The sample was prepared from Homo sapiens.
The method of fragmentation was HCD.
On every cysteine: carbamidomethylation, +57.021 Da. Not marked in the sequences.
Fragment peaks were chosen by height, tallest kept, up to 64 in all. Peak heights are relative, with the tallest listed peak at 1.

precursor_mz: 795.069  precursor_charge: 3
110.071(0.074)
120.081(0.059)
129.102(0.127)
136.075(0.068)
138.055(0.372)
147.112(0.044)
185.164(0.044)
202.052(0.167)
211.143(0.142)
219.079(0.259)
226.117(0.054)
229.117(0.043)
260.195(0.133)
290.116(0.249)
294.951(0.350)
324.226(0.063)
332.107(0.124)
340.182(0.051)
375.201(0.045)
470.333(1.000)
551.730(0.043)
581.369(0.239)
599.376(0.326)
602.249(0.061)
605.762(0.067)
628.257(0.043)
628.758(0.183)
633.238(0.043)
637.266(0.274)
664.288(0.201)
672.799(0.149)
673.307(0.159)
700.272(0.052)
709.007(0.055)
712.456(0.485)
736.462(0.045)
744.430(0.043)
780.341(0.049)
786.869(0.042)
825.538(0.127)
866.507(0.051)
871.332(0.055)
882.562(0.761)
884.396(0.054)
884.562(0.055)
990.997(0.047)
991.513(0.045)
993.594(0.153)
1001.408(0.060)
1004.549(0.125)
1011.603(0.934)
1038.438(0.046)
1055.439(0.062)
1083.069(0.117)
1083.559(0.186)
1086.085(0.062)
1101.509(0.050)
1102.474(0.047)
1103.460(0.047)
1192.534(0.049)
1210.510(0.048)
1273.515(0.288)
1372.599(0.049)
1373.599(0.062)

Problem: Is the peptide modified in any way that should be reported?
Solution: Yes, oxidation on M2.

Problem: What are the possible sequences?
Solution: AM[Oxidation]ALGNHEFDNGVEGLIEPLLK (very high, 99%)

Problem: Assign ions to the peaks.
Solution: 147.112: y1, 260.195: y2, 470.333: y4, 599.376: y5, 712.456: y6, 825.538: y7, 882.562: y8, 1011.603: y9, 990.997: y18^2, 1083.069: y20^2, 219.079: b2, 290.116: b3, 1102.474: b10, 551.730: b10^2, 1273.515: b12, 637.266: b12^2, 1372.599: b13, 129.102: y1-H2O, 581.369: y5-H2O, 993.594: y9-H2O, 226.117: b3-CH4SO, 628.257: b12-H2O^2, 628.758: b12-NH3^2, 884.396: b17-NH3^2, 211.143: internal PL, 229.117: internal VE, 324.226: internal PLL, 340.182: internal IEP, 110.071: Imm-H, 120.081: Imm-F, 1373.599: b13 isotope